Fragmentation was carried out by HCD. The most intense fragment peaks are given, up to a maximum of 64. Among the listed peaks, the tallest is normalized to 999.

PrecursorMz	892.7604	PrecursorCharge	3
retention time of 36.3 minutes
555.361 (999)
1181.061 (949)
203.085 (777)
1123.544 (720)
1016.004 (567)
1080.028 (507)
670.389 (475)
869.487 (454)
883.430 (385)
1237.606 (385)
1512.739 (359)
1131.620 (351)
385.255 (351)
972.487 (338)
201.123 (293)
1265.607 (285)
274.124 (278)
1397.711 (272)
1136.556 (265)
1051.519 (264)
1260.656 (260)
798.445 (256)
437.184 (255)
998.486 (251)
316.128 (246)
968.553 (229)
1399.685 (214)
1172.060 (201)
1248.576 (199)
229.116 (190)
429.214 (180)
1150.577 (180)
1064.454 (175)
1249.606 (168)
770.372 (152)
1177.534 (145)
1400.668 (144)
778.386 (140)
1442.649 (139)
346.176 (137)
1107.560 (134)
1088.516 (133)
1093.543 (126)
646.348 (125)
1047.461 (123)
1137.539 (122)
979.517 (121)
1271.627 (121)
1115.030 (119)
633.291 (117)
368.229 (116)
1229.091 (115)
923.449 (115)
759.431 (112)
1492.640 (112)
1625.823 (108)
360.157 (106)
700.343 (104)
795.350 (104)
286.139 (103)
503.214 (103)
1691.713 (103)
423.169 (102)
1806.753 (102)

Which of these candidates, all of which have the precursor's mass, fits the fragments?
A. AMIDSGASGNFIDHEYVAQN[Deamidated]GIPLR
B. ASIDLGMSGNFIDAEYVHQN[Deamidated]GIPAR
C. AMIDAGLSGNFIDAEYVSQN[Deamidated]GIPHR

Best fit: A
Series b and y, matched ions: 19 for A, 0 for B and 4 for C.

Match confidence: high
Ion assignments:
201.123 → internal ID-CO
203.085 → b2+
229.116 → internal ID
286.139 → internal N[Deamidated]GI
360.157 → internal MID
368.229 → y3-NH3+
385.255 → y3+
555.361 → y5+
670.389 → y6+
798.445 → y7+
869.487 → y8+
968.553 → y9+
972.487 → y17++
1016.004 → y18++
1051.519 → y19++
1080.028 → y20++
1115.030 → y21-NH3++
1123.544 → y21++
1131.620 → y10+
1172.060 → y22-H2O++
1181.061 → y22++
1229.091 → y23-NH3++
1237.606 → y23++
1260.656 → y11+
1397.711 → y12+
1512.739 → y13+
1625.823 → y14+
1691.713 → b16-NH3+